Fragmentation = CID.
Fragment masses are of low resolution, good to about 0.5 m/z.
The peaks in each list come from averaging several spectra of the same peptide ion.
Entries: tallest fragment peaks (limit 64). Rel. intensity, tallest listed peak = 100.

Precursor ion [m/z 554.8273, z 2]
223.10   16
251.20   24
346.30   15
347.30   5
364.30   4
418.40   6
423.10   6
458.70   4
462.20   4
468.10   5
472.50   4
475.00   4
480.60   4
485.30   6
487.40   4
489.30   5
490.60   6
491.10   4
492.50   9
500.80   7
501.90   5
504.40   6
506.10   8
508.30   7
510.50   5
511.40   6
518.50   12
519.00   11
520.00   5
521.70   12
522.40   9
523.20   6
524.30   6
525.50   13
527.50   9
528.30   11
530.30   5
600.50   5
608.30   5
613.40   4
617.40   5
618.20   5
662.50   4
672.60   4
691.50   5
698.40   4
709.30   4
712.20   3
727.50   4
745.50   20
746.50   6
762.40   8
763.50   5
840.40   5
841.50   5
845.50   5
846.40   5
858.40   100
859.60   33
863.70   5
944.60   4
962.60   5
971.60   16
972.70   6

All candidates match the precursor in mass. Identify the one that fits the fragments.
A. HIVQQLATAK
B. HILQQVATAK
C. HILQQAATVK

Candidate C, HILQQAATVK. In terms of matched b and y ions, the counts are 4 for A, 9 for B and 15 for C.

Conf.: near certain, 99%
Fragment matches: 223.10 [a2+], 251.20 [b2+], 346.30 [b3-H2O+], 364.30 [b3+], 418.40 [y4+], 489.30 [y5+], 492.50 [b4+], 617.40 [y6+], 691.50 [b6+], 727.50 [y7-H2O+], 745.50 [y7+], 746.50 [y7+ M+1], 762.40 [b7+], 763.50 [b7+ M+1], 845.50 [b8-H2O+], 858.40 [y8+], 859.60 [y8+ M+1], 944.60 [b9-H2O+], 962.60 [b9+], 971.60 [y9+], 972.70 [y9+ M+1]